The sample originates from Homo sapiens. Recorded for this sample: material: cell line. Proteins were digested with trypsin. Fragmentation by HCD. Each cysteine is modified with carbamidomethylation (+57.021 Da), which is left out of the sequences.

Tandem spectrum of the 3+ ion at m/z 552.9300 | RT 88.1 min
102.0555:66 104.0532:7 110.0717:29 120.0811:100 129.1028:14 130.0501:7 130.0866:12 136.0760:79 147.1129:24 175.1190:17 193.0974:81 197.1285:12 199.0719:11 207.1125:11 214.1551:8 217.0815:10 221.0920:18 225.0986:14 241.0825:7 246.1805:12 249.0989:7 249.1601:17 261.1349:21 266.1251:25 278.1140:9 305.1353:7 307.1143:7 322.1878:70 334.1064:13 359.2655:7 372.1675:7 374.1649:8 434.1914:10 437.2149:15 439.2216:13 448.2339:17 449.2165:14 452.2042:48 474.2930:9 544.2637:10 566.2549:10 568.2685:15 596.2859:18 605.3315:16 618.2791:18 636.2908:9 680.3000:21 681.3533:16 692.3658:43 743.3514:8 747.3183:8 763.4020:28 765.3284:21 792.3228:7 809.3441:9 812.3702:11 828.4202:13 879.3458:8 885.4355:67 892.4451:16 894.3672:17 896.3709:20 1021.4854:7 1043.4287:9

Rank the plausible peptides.
HQWPSEEASMDLVK - 99%

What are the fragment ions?
102.0555 = E immonium, 104.0532 = M immonium, 110.0717 = H immonium, 129.1028 = y1-H2O, 130.0866 = y1-NH3, 147.1129 = y1, 246.1805 = y2, 249.0989 = b2-NH3, 266.1251 = b2, 334.1064 = int(SMD), 359.2655 = y3, 374.1649 = b6-H2O^2+, 434.1914 = b3-H2O, 452.2042 = b3, 474.2930 = y4, 605.3315 = y5, 618.2791 = b5-H2O, 636.2908 = b5, 692.3658 = y6, 747.3183 = b6-H2O, 763.4020 = y7, 765.3284 = b6, 892.4451 = y8, 894.3672 = b7, 1021.4854 = y9

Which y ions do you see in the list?
y1, y2, y3, y4, y5, y6, y7, y8 and y9.

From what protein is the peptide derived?
Actin filament-associated protein 1 (AFAP1, Q8N556), residues 139 to 152.

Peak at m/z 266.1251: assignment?
mz=266.1251; ion=b2; description=the first 2 residues (HQ), charge 1+

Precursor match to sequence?
Theory gives m/z 552.9277; the error is then +4.1 ppm.